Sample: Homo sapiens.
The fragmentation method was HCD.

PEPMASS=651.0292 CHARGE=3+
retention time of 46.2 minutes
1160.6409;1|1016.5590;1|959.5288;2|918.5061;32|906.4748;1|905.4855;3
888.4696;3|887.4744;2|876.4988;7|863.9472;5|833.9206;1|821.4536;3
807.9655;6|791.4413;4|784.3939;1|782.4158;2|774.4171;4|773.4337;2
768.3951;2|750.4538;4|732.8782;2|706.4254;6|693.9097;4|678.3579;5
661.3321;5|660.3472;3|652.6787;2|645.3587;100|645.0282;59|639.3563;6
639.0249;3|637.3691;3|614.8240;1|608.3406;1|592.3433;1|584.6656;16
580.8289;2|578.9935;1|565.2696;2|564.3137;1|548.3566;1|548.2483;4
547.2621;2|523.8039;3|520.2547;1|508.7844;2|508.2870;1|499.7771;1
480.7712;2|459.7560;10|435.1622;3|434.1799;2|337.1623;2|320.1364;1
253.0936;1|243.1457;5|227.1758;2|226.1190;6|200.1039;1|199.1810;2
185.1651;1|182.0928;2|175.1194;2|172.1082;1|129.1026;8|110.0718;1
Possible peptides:
* QAHDLLINKPDGTFLLR (0.99)
Mods: none
Formula: C88H143N25O25
Monoisotopic mass: 1950.0687 Da
Mass error: -1.5 ppm
Matched intensity: 86%
Bonds covered: 13 of 16
Neutral mass: 1950.066 Da
Ion assignments: 110.0718: imm. H, 172.1082: a2, 175.1194: y1, 182.0928: b2-H2O, 199.1810: internal LL-CO, 200.1039: b2, 227.1758: internal LL, 243.1457: internal NK, 253.0936: internal HD, 320.1364: b3-NH3, 337.1623: b3, 434.1799: b4-H2O, 435.1622: b4-NH3, 459.7560: y8 2+, 508.2870: b9-H2O 2+, 508.7844: b9-NH3 2+, 523.8039: y9 2+, 547.2621: b5-H2O, 548.2483: b5-NH3, 548.3566: y4, 565.2696: b5, 580.8289: y10 2+, 584.6656: y15 3+, 608.3406: y16 3+, 614.8240: b11-NH3 2+, 637.3691: y11 2+, 645.0282: prec-H2O 3+, 645.3587: prec-NH3 3+, 660.3472: b6-H2O, 661.3321: b6-NH3, 678.3579: b6, 693.9097: y12 2+, 706.4254: y6, 750.4538: y13 2+, 773.4337: b7-H2O, 774.4171: b7-NH3, 791.4413: b7, 807.9655: y14 2+, 821.4536: y7, 876.4988: y15 2+, 887.4744: b8-H2O, 905.4855: b8, 918.5061: y8, 1016.5590: b9-NH3, 1160.6409: y10